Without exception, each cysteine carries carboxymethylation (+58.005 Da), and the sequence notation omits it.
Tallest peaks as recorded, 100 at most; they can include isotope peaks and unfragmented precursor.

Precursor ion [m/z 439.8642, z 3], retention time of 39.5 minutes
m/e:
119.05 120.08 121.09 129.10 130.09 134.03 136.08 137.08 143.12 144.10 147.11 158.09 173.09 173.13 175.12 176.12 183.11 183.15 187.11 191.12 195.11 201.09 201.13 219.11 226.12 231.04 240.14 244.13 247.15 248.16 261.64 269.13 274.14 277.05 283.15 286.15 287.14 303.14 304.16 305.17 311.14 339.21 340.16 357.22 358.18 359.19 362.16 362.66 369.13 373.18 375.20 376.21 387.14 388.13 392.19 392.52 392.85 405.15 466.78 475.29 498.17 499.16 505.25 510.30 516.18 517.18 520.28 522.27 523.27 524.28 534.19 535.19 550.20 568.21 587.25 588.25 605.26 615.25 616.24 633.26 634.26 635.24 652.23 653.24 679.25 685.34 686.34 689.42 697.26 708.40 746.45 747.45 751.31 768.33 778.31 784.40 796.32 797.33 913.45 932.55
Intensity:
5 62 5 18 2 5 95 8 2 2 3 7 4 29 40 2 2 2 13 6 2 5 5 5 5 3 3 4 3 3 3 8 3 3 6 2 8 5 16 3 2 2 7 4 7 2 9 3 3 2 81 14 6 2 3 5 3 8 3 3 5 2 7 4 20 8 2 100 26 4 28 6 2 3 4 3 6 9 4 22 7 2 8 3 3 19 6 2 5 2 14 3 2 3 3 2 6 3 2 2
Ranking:
#1 CDKEVYFAER: very strong
Monoisotopic mass: 1316.5707 Da
Precursor mass error: +0.1 ppm
Bond coverage: 8 of 9
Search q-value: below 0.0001
Protein match: Cysteine-rich protein 1 (Crip1, P63254)
Protein positions: 7-16
Taxon: Mus musculus
Precursor neutral mass: 1316.571 Da
Ions assigned: 120.08 -> immonium F; 121.09 -> immonium F iso1; 134.03 -> a1; 136.08 -> immonium Y; 137.08 -> immonium Y iso1; 158.09 -> y1-NH3; 173.09 -> int. AE-CO; 175.12 -> y1; 176.12 -> y1 iso1; 191.12 -> int. FA-CO; 201.09 -> int. AE; 219.11 -> int. FA; 244.13 -> int. DK; 261.64 -> y4²⁺; 277.05 -> b2; 283.15 -> int. YF-CO; 286.15 -> y2-H2O; 287.14 -> y2-NH3; 304.16 -> y2; 305.17 -> y2 iso1; 311.14 -> int. YF; 339.21 -> int. KEV-H2O; 357.22 -> int. KEV; 358.18 -> y3-NH3; 375.20 -> y3; 376.21 -> y3 iso1; 387.14 -> b3-H2O; 392.19 -> int. EVY; 405.15 -> b3; 505.25 -> y4-NH3; 516.18 -> b4-H2O; 520.28 -> int. KEVY; 522.27 -> y4; 523.27 -> y4 iso1; 524.28 -> y4 iso2; 534.19 -> b4; 535.19 -> b4 iso1; 605.26 -> a5; 615.25 -> b5-H2O; 633.26 -> b5; 685.34 -> y5; 686.34 -> y5 iso1; 768.33 -> a6; 778.31 -> b6-H2O; 784.40 -> y6; 796.32 -> b6; 797.33 -> b6 iso1; 913.45 -> y7

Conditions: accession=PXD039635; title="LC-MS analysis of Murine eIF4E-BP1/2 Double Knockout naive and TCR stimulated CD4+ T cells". Species sampled: Mus musculus. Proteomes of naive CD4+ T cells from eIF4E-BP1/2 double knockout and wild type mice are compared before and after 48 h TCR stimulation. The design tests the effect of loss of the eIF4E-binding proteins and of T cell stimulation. Digestion was done with trypsin. Run on Orbitrap Fusion.